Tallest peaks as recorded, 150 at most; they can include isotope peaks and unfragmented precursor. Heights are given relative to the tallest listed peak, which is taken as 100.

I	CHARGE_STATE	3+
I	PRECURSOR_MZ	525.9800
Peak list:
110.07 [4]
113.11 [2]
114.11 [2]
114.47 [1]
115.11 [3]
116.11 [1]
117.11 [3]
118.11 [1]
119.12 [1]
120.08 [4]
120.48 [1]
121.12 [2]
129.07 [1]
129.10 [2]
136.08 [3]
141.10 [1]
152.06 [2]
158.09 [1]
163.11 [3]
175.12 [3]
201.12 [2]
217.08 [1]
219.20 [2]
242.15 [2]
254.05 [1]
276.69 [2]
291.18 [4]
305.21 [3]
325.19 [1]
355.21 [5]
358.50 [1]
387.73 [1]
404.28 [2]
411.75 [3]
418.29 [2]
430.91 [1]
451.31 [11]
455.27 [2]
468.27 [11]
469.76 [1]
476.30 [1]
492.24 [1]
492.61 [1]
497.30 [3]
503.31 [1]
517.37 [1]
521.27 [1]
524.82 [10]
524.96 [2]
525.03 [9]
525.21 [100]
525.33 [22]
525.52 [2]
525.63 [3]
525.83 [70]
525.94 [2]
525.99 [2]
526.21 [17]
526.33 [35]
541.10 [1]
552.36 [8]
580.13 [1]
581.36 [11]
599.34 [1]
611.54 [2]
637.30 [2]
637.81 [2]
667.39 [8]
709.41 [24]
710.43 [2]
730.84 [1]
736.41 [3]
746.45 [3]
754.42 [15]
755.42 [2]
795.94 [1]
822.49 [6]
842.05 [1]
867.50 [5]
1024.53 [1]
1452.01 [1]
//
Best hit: (+304.21)-YLQISDTK(+304.21) (prob. 0.99)
Elemental formula: C57[13C]14H118N16[15N]2O21
Theoretical neutral mass: 1574.9129 Da
Error: +3.3 ppm
Intensity explained: 28%
Bonds covered: 7 of 7
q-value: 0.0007
Species: Phaeodactylum tricornutum
Observed mass: 1574.918 Da
Residues whose order the peaks leave open: none
Assigned peaks: reporter ion at 113.11 | reporter ion at 114.11 | reporter ion at 115.11 | reporter ion at 116.11 | reporter ion at 117.11 | reporter ion at 118.11 | reporter ion at 119.12 | reporter ion at 121.12 | imm Y at 136.08 | int IS at 201.12 | int DT at 217.08 | int LQ at 242.15 | y2 2+ at 276.69 | cleaved tag at 305.21 | y1 at 451.31 | b1 at 468.27 | y2 at 552.36 | b2 at 581.36 | y3 at 667.39 | b3 at 709.41 | y4-H2O at 736.41 | y4 at 754.42 | y4 M+1 at 755.42 | b4 at 822.49 | y5 at 867.50

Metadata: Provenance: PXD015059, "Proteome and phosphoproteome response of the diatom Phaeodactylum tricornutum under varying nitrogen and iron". Biological source: Phaeodactylum tricornutum. The diatom Phaeodactylum tricornutum was grown under varying iron levels over a diel cycle, or under short-term nitrogen changes with different nitrogen sources. The proteome and phosphoproteome were profiled with iTRAQ labelling to find phosphorylation changes tied to nutrient status. Sample details: material: cells. Enzymatic digestion was performed using trypsin. The peptides were measured on LTQ Orbitrap Velos.